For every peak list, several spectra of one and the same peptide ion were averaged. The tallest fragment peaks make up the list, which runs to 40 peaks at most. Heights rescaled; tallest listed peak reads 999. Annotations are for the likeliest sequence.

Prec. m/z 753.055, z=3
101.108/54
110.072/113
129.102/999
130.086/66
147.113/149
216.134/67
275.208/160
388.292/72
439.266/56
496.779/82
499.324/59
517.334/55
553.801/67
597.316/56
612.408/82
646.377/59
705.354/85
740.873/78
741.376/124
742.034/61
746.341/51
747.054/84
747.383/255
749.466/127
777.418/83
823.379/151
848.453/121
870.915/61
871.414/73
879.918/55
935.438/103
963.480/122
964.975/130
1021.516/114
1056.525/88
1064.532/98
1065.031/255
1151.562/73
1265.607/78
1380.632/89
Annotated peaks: y(1)-H2O (129.102), prec-NH3+++ (747.383), y(19)++ (1065.031), y(2) (275.208), y(14)++ (823.379), y(1) (147.113), y(17)++ (964.975), b(7) (749.466), b(14)++ isotope (741.376), y(8) (963.480), y(7) (848.453), y(18)++ (1021.516), Imm-H (110.072), b(17)++ (935.438), y(9) (1064.532), y(12) (1380.632), y(19)-NH3++ (1056.525), b(13)++ (705.354), prec-H2O+++ (747.054), y(6) (777.418), b(6) (612.408), b(9)++ (496.779), b(14)++ (740.873), y(11) (1265.607), y(15)-NH3++ (871.414), y(10) (1151.562), y(3) (388.292), b(10)++ (553.801), b(2) (216.134), y(1)-NH3 (130.086), b(16)++ (870.915), y(5) (646.377), b(5) (499.324), b(11)++ (597.316), b(8)++ (439.266), y(15)++ (879.918), y(4) (517.334), a(1) (101.108), y(13)-NH3++ (746.341)
Interpretation: KSIGLIHQDNSTDAMEEIKK
Confidence in the match: 99%
Elemental formula: C95H161N27O34S | Explained intensity: 99% | Protein: ATP-dependent Clp protease ATP-binding subunit ClpA (clpA, P0ABH9) | Position in protein: 615-634

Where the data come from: Sampled organism(s): Escherichia coli. Frag. method: HCD.